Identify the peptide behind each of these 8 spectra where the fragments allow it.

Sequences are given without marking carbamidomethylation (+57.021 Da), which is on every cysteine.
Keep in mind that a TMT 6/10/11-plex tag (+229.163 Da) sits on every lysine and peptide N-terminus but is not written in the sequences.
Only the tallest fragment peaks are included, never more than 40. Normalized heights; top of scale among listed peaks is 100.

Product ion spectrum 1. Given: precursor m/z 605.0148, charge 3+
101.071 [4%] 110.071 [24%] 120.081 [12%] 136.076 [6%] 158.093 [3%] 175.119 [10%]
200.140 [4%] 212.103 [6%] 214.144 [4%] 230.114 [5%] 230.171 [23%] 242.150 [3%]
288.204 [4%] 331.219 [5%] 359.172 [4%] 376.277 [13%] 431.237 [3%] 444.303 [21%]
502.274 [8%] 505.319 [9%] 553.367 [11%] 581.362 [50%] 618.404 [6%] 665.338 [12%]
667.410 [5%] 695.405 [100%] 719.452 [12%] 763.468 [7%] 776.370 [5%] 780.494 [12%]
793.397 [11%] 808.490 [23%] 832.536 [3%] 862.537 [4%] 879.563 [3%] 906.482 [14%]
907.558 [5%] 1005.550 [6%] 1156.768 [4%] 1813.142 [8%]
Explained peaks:
  101.071 imm(Q)
  110.071 imm(H)
  136.076 imm(Y)
  158.093 y1-NH3
  175.119 y1
  230.171 intact tag
  242.150 internal IQ
  331.219 b1
  431.237 y4
  444.303 b2
  502.274 y5
  553.367 a3
  581.362 b3
  665.338 y6
  667.410 a4
  695.405 b4
  776.370 y7-NH3
  780.494 a5
  793.397 y7
  808.490 b5
  879.563 a6
  906.482 y8
  907.558 b6
  1005.550 y9
ID: TLHNLVIQYAAQGR
Assignment confidence: 0.99
Next best: none

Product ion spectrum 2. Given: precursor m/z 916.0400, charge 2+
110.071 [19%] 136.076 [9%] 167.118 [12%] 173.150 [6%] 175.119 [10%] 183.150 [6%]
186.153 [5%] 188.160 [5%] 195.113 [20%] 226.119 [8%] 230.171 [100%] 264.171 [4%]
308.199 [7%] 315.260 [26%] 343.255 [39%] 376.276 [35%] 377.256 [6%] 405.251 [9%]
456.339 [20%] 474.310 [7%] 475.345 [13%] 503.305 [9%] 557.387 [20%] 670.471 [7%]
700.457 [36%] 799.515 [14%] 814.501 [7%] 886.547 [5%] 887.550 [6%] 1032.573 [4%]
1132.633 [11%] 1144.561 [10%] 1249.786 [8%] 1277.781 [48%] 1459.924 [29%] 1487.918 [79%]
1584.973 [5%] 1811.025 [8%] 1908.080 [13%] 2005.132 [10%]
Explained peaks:
  230.171 intact tag
  315.260 a1
  343.255 b1
  376.276 y1
  456.339 b2
  475.345 y2
  557.387 b3
  670.471 b4
  700.457 y4
  799.515 b5
  814.501 y5
  886.547 b6
  1032.573 y7
ID: ILTLESMNPQVK
Assignment confidence: 0.99
Next best: none

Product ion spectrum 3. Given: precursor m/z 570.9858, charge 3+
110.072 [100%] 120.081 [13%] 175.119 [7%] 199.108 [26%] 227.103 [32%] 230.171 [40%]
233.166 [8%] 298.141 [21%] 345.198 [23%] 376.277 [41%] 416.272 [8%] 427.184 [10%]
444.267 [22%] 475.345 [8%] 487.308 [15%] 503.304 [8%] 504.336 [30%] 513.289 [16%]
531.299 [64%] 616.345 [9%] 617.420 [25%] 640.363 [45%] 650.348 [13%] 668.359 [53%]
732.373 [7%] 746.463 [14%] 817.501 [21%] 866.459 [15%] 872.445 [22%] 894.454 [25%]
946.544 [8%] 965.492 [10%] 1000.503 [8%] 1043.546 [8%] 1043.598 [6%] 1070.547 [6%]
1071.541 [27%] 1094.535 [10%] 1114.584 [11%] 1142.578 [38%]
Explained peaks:
  110.072 imm(H)
  199.108 internal PE-CO
  227.103 internal PE
  230.171 intact tag
  298.141 internal PEA
  345.198 b1
  376.277 y1
  416.272 a2
  427.184 internal PEAE
  444.267 b2
  487.308 y2-NH3
  503.304 a3
  504.336 y2
  513.289 b3-H2O
  531.299 b3
  617.420 y3
  640.363 a4
  650.348 b4-H2O
  668.359 b4
  746.463 y4
  817.501 y5
  866.459 a6
  894.454 b6
  946.544 y6
  965.492 b7
  1043.598 y7
  1094.535 b8
ID: DVSHPEAELQK
Assignment confidence: 0.99
Next best: none

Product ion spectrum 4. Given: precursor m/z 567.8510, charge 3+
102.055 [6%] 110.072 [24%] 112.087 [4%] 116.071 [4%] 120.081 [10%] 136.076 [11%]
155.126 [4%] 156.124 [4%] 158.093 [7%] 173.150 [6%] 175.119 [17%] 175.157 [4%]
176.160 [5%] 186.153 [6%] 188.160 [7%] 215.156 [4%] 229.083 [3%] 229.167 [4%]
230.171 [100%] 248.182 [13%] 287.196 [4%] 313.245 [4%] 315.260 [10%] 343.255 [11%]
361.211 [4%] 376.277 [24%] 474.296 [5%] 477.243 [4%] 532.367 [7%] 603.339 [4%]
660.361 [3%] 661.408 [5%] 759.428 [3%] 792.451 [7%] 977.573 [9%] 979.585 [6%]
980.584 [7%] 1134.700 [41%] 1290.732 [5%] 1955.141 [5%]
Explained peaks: none made
ID: no reliable match

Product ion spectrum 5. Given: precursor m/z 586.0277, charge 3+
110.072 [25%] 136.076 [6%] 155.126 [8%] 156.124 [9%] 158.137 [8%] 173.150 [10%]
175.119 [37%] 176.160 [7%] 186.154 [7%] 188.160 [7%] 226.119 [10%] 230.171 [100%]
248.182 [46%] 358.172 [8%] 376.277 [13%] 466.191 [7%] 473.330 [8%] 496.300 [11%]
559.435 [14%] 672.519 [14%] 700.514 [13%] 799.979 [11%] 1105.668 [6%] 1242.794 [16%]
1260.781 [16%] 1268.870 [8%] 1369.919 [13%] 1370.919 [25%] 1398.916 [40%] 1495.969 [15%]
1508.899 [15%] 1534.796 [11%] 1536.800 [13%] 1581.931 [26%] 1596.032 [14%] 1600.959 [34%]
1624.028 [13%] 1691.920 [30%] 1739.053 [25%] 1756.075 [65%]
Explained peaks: none made
ID: unknown

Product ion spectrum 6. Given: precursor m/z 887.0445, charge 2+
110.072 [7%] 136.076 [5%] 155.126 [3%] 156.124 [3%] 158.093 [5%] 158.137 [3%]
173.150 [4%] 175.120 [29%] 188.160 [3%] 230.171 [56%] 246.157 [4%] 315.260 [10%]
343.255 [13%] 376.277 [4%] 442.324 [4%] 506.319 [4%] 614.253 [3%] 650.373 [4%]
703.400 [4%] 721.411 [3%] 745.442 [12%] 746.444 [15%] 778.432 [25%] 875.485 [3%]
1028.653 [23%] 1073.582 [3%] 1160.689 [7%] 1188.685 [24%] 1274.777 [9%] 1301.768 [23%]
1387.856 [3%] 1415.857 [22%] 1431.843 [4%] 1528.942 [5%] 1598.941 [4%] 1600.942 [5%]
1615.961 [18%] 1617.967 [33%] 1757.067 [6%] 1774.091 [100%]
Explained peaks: none made
ID: not identified

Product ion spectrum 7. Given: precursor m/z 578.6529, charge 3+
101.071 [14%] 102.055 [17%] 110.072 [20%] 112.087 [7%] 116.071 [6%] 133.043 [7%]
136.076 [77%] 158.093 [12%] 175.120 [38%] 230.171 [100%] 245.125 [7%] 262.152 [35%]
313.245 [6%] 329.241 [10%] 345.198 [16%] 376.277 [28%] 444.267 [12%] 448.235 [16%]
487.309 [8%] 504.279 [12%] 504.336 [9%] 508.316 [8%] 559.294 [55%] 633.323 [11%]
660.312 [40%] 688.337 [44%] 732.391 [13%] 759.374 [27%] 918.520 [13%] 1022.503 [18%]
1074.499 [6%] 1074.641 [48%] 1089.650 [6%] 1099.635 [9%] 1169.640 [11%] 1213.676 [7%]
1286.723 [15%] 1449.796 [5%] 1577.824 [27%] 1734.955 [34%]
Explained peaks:
  112.087 imm(R-NH3)
  133.043 imm(C(cam))
  158.093 y1-NH3
  175.120 y1
  230.171 intact tag
  329.241 b1
  448.235 y3
  633.323 internal KCD
  660.312 y5
  1074.641 b5
  1286.723 b7
ID: VIKCDPDCLR
Assignment confidence: 0.70
Next best: another sequence or form (confidence 0.30)

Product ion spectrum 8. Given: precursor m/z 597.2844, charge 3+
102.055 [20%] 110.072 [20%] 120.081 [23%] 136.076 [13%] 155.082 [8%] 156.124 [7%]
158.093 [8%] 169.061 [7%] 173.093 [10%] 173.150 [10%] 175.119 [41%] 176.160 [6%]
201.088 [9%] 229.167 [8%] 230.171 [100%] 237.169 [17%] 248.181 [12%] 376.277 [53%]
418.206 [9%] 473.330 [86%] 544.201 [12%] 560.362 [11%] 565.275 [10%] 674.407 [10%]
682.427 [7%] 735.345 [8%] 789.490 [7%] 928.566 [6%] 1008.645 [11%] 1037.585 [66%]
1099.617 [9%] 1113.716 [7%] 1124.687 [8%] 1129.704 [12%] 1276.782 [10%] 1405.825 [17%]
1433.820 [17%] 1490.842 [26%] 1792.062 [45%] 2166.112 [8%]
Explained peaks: none made
ID: no reliable match

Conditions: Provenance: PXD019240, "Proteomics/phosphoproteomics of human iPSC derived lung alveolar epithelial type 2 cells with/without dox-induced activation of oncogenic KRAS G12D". Sample species: Homo sapiens. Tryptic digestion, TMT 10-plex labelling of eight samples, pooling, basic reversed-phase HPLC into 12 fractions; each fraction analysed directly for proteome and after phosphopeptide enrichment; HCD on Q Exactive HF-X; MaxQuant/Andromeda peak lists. The proteins had been digested by trypsin. The instrument was Q Exactive HF-X. Fragment peaks have been charge-reduced to 1+ wherever their charge could be determined.